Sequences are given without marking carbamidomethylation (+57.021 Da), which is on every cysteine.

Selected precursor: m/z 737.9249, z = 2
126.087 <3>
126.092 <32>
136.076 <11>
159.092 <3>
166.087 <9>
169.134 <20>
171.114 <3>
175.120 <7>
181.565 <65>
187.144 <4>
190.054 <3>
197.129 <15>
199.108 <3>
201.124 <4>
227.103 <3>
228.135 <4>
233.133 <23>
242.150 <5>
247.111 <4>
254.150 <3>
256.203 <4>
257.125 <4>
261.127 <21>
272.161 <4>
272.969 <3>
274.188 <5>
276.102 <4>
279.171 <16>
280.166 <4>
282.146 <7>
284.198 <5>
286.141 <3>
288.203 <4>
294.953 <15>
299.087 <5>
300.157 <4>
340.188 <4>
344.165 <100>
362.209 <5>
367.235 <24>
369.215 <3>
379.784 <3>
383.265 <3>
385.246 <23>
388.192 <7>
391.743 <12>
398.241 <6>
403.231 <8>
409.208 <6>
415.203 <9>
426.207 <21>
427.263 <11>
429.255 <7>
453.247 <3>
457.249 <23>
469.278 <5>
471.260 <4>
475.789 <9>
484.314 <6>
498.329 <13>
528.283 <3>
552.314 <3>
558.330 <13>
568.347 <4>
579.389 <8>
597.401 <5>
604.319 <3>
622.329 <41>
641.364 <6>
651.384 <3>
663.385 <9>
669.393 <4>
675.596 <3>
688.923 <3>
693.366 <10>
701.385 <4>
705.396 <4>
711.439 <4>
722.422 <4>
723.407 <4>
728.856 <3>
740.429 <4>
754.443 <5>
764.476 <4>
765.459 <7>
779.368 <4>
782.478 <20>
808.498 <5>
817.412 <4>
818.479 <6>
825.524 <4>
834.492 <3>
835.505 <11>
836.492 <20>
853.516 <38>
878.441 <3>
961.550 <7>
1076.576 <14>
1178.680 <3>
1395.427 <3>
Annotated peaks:
126.092,imm(K(ac)-NH3)
166.087,y1
187.144,a2
197.129,b2-H2O
257.125,internal NAA
279.171,y2
344.165,internal PVM[+15.9949]
362.209,y3-CH4SO
367.235,b3-H2O
383.265,internal K[+42.0106]LV
385.246,b3
391.743,b7++
398.241,internal LVNA
415.203,internal APVM[+15.9949]
426.207,y3
427.263,b8++
457.249,internal PVM[+15.9949]L
475.789,b9++
484.314,internal TK[+42.0106]LV
498.329,b4
558.330,y5-CH4SO
579.389,b5-H2O
597.401,b5
622.329,y5
693.366,y6
711.439,b6
764.476,b7-H2O
765.459,b7-NH3
782.478,b7
825.524,a8
835.505,b8-H2O
836.492,b8-NH3
853.516,b8
878.441,y8
Rank 1: LTK[+42.0106]LVNAAPVM[+15.9949]LF (99%)
PTMs: acetylation on K3 and oxidation on M11
Formula: C69H115N15O18S
Calculated mass: 1473.8265 Da
Intensity explained: 56%
Cleavages seen: 10 of 12
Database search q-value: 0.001
Source protein: Monothiol glutaredoxin-3 (GRX3, Q03835)
Position in protein: 154-166
Neutral mass: 1473.835 Da
Specificity: one end was not made by the enzyme

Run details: Sampled organism(s): Saccharomyces cerevisiae. Sample details: material: cells; medium: medium lacking leucine and uracil. The digest was prepared with trypsin. Instrument and fragmentation method: Orbitrap Eclipse, HCD.